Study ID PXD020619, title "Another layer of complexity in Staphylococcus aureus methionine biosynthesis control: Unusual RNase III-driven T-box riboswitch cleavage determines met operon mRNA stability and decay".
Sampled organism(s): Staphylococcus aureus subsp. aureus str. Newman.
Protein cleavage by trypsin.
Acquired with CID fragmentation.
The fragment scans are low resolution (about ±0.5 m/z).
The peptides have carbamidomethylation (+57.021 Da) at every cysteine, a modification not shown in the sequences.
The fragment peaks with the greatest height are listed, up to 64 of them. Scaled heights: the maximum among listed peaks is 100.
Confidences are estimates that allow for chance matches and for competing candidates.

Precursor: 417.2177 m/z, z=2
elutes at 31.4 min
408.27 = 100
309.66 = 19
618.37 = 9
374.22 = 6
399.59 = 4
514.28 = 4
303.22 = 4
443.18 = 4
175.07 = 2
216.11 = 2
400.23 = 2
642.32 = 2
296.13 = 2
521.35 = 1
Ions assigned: 175.07 y1, 303.22 y2, 374.22 y3, 521.35 y4, 618.37 y5, 309.66 y5++, 216.11 b2, 296.13 b3-NH3, 443.18 b4-NH3, 514.28 b5-NH3, 642.32 b6-NH3, 408.27 p-H2O++
ID: QSPFAQR
Posterior probability: 0.99
Molecular formula: C36H56N12O11 | Error: +2.0 ppm | Cleavages seen: 5 of 6 | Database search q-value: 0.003